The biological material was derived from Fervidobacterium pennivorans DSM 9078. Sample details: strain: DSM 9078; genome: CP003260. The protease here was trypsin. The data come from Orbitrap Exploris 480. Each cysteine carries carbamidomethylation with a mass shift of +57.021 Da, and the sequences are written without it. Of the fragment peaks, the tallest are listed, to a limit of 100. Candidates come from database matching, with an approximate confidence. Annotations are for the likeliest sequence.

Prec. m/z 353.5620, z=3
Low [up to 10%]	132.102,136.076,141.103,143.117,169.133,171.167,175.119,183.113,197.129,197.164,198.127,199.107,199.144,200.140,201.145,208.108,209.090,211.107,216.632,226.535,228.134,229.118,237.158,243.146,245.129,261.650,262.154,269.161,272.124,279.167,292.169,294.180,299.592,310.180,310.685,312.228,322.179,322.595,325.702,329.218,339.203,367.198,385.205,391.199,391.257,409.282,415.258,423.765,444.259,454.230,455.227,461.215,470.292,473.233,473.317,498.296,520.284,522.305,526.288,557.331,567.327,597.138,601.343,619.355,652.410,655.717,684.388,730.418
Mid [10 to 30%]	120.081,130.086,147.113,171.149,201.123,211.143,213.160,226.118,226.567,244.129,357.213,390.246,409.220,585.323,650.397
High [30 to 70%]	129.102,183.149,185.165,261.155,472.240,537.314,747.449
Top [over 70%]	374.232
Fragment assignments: y1 +K at 147.113; y3 +SR at 390.246; y4 +F at 537.314; y4^2 at 269.161; y5 +I at 650.397; y5^2 at 325.702; y6 +P at 747.449; y6^2 at 374.232; y7^2 +V at 423.765; b2 +IV at 213.160; b3 +V at 312.228; b4 +P at 409.282; y1-H2O at 129.102; y1-NH3 at 130.086; y4-NH3 at 520.284; y6-NH3 at 730.418; a2 at 185.165; internal VP-CO at 169.133; internal VV-CO at 171.149; internal PI-CO at 183.149; internal VP at 197.129; internal VV at 199.144; internal PI at 211.143; internal PIFSR at 601.343; imm F at 120.081
Call: IVVPIFSRK [firm]
Modified residues: none; Cleavages seen: 6 of 8; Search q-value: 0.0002; Protein match: Uncharacterized protein (Ferpe_1333, H9UD17); Position in protein: 322-330